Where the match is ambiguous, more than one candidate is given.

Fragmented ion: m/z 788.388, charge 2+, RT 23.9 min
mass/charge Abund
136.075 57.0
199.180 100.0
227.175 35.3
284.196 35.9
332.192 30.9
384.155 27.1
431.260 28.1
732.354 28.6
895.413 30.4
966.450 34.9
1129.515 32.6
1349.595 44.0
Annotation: 332.192 y3, 431.260 y4, 732.354 y7, 895.413 y8, 966.450 y9, 1129.515 y10, 1349.595 y12, 227.175 b2, 284.196 b3, 199.180 a2, 384.155 internal GYY, 136.075 immonium Y
First choice: LIGYYAYDDAVQGK
Match probability: 99%
Also possible: none found
Calculated monoisotopic mass: 1574.7617 Da
Bonds covered: 8 of 13
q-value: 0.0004
Stretches of unproven order: D8-A10, Q12-K14

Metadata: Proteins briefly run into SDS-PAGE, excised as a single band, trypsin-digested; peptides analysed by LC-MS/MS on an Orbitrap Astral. The sample: material: biological traces on historical clothing; extract: SDS-PAGE single band, trypsin digest. The digestion used trypsin. Data acquired on Orbitrap Astral.